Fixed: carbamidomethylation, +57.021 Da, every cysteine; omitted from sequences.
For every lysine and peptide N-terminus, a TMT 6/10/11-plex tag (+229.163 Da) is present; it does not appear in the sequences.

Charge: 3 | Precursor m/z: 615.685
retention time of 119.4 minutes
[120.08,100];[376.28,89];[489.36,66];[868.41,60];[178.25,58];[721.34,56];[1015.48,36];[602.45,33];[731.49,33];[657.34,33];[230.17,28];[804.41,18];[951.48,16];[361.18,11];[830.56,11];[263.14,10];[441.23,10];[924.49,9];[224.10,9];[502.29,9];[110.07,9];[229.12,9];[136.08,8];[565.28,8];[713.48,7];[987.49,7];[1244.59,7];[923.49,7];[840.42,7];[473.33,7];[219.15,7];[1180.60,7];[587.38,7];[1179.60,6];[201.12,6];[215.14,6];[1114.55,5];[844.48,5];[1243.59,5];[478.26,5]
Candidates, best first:
1. M(ox)TQDFFVELLK (99%)
Modifications: oxidation on M1
Chemical formula: C80[13C]8H139N15[15N]2O23S
Explained intensity: 78%
Backbone bonds with an ion: 8 of 10
Peak identities: 376.28 [y1], 489.36 [y2], 602.45 [y3], 731.49 [y4], 830.56 [y5], 478.26 [b2], 721.34 [b4], 868.41 [b5], 1015.48 [b6], 1114.55 [b7], 1243.59 [b8], 713.48 [y4-H2O], 657.34 [b4-CH4SO], 804.41 [b5-CH4SO], 951.48 [b6-CH4SO], 1179.60 [b8-CH4SO], 840.42 [a5], 987.49 [a6], 201.12 [int(VE-CO)], 229.12 [int(VE)], 120.08 [immonium F], 230.17 [cleaved tag], 1180.60 [b8-CH4SO M+1], 1244.59 [b8 M+1]

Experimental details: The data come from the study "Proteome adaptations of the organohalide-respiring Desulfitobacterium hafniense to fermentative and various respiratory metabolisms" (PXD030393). Sample organism: Desulfitobacterium hafniense DCB-2. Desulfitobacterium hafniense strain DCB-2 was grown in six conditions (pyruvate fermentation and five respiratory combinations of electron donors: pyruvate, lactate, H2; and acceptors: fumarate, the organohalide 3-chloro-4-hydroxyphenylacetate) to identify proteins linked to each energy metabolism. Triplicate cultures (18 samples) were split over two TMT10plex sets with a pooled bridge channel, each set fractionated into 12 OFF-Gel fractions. The proteins underwent trypsin digestion. Acquisition: HCD on Orbitrap Fusion Lumos.